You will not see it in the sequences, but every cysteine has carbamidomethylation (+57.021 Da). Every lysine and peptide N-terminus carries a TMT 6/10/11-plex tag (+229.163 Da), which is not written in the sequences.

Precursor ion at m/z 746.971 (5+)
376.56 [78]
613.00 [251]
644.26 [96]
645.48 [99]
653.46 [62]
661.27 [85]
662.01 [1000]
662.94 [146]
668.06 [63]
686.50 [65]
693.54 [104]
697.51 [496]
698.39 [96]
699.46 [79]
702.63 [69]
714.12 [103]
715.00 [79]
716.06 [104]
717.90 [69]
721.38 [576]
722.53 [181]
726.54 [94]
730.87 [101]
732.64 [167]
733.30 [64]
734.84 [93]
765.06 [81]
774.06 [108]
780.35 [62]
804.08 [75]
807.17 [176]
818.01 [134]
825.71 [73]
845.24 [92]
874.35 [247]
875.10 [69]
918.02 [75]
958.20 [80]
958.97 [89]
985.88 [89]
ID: GAS(+79.97)PVPESSLTADLLSVDAFAAPSPASTAS(+79.97)PAK - very weak; or GAS(+79.97)PVPESSLTADLLSVDAFAAPS(+79.97)PASTASPAK - very weak
Measured neutral mass: 3729.819 Da
Peak identities, assuming the first: 662.01 is y(11)^2 | 697.51 is y(12)^2 | 721.38 is b(5) | 918.02 is b(16)^2 | 722.53 is b(5) M+1

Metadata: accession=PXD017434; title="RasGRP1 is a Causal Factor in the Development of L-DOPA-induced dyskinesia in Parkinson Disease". This one is from Mus musculus. The sample: material: striatum; treatment: L-DOPA; extract: phosphopeptide enrichment (Fe-NTA). Protein cleavage by trypsin. The fragmentation method was CID, and the measurements were made on Orbitrap Fusion. Fragment tolerance: 0.5 m/z.